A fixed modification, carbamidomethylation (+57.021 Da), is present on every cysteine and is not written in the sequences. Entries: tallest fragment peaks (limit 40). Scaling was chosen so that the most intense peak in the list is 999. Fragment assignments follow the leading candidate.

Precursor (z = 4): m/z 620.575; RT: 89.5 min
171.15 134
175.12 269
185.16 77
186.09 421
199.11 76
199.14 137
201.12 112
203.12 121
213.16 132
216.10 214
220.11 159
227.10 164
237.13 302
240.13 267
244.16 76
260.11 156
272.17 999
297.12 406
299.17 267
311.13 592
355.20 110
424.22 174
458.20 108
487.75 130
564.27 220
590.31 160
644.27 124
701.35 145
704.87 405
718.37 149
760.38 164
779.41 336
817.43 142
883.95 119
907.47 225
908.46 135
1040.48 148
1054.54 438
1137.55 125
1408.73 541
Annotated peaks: 175.12 -> y1; 272.17 -> y2; 564.27 -> y4; 779.41 -> y6; 907.47 -> y7; 1054.54 -> y8; 1408.73 -> y11; 704.87 -> y11^2+; 883.95 -> y14^2+; 760.38 -> y12-NH3^2+; 171.15 -> int VV-CO; 185.16 -> int LV-CO; 186.09 -> int QG; 199.11 -> int PE-CO; 199.14 -> int VV; 213.16 -> int LV; 216.10 -> int SQ; 227.10 -> int PE; 260.11 -> int MQ; 299.17 -> int GQL; 355.20 -> int PEK
ID: VSQGQLVVMQPEKFQSKYEPR picked at isotope +1 (highly likely, 90%)
Mods: none
Formula: C110H176N30O33S
Theoretical neutral mass: 2477.2737 Da
Share of listed intensity explained: 61%
From protein: Protein disulfide-isomerase A4 (PDIA4, P13667)
Organism: Homo sapiens

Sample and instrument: Biological source: Homo sapiens. The sample: material: colon mucosa biopsy; clinical group: rheumatoid arthritis, gastrointestinal healthy; method: label-free LC-MS/MS, Q Exactive Plus, positive DDA. Proteins were proteolysed with trypsin. The data were collected using HCD fragmentation.